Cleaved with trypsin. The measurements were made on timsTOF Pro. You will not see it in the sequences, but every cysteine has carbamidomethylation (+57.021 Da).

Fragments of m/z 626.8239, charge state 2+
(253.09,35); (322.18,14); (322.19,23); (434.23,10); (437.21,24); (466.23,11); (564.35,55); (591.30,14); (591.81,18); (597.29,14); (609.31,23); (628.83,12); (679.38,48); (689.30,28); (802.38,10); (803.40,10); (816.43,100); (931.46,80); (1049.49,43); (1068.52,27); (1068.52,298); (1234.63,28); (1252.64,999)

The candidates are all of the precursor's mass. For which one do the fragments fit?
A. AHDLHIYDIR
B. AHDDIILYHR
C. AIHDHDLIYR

AIHDHDLIYR, labeled C. For the b and y ions, the match counts are 4 for A, 1 for B and 11 for C.

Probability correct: 99%
Peak assignments:
ion	m/z
b3	322.19
y3-NH3	434.23
b4	437.21
y7++	466.23
y4	564.35
y9++	591.30
y5	679.38
b6	689.30
b7	802.38
y6	816.43
y7	931.46
y8	1068.52
precursor	1252.64